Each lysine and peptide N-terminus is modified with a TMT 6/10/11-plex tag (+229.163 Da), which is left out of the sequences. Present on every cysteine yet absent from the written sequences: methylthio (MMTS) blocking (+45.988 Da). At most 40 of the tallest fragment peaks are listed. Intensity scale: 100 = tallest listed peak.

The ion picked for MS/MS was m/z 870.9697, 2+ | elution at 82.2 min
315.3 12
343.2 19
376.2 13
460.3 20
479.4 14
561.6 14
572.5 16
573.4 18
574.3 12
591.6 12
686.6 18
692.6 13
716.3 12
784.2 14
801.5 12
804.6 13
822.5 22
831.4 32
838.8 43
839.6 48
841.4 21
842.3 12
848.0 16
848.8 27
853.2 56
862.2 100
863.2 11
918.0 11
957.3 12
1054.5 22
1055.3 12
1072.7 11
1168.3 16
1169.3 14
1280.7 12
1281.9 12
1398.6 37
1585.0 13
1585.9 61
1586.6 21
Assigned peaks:
| m/z | ion |
|---|---|
| 376.2 | y1+ |
| 841.4 | y5+ |
| 1054.5 | y7+ |
| 1280.7 | y9+ |
| 460.3 | b2+ |
| 573.4 | b3+ |
| 686.6 | b4+ |
| 842.3 | y5+ isotope |
Top candidate: TELLNVCMNAK at M+1
Certainty: 85%
Matched intensity: 16%
Bond coverage: 5 of 10
Neutral mass: 1739.925 Da (M+1 peak)
Order not fixed by the main ion series: T1-E2, N5-V6, C7-A10

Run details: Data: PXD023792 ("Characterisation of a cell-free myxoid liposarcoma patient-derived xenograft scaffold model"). The sample under study is from Homo sapiens. The study builds a cell-free 3D model of myxoid liposarcoma by decellularising patient-derived xenograft tumours grown in nude mice. Mass spectrometry characterised the protein composition of the scaffolds (four replicates), which were then repopulated with sarcoma cells with or without FUS::DDIT3 expression and studied by RNA sequencing. Recorded for this sample: material: decellularised tumour scaffold; clinical group: myxoid liposarcoma. The sample was digested using trypsin. MS2 spectra: CID, acquired on Orbitrap Fusion. The fragment scans are low resolution (about ±0.5 m/z).